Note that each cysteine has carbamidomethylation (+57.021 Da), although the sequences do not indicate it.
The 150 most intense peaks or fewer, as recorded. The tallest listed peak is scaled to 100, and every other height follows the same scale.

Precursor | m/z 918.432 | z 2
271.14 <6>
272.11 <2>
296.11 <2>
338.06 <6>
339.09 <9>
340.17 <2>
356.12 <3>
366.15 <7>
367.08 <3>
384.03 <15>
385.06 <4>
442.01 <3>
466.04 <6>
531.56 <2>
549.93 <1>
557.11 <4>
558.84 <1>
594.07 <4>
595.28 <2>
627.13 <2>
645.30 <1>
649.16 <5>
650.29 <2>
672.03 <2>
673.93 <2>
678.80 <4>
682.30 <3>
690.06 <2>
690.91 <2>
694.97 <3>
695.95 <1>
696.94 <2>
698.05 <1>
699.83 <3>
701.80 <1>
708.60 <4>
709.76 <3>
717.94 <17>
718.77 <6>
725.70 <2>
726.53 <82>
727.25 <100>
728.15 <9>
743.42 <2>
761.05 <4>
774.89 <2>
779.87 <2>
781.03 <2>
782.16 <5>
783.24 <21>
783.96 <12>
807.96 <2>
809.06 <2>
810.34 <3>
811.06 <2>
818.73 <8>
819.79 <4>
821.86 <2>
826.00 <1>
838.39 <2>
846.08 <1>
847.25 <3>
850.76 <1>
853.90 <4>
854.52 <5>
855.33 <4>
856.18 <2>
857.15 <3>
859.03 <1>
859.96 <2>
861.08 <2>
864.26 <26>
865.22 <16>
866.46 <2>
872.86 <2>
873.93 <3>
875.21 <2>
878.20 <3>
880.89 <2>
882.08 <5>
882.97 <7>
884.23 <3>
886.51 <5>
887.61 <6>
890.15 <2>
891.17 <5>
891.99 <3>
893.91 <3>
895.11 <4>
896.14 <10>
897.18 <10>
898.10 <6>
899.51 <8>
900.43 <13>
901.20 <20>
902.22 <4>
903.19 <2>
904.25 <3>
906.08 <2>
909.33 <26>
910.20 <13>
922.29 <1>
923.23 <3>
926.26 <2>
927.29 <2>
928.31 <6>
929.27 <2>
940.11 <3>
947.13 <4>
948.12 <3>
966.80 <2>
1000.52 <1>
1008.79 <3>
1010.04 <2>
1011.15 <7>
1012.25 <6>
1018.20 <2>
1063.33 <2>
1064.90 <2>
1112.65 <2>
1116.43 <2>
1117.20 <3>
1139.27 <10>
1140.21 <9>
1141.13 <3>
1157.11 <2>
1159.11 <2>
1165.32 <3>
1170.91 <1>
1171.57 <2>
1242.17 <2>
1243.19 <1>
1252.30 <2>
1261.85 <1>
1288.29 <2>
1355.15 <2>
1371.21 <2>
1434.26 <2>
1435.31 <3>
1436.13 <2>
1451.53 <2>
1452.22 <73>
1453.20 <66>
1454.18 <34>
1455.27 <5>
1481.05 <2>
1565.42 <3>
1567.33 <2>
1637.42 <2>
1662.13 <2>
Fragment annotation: 727.25 -> y12++, 1452.22 -> y12, 1453.20 -> y12 isotope, 909.33 -> prec-H2O++, 783.24 -> y13++, 717.94 -> y12-H2O++, 384.03 -> b4, 896.14 -> y7, 1139.27 -> y9, 366.15 -> b4-H2O, 1011.15 -> y8, 338.06 -> y2, 466.04 -> y3, 782.16 -> y6, 385.06 -> b4 isotope, 594.07 -> y4, 356.12 -> a4, 878.20 -> y7-H2O, 1565.42 -> y13, 923.23 -> b9-NH3, 940.11 -> b9, 1435.31 -> y12-NH3, 1436.13 -> y12-NH3 isotope
Peptide: QAAIPSEQDNSTQQYR
Reliability: 0.99
Mods: none
Molecular formula: C75H118N24O30
Calculated mass: 1834.8446 Da
Cleavages seen: 9 of 15
Measured neutral mass: 1834.849 Da

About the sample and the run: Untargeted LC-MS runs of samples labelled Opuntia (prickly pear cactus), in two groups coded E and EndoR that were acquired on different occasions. Digest: trypsin. The technique used to fragment the peptides was CID. Fragment tolerance: 0.5 m/z.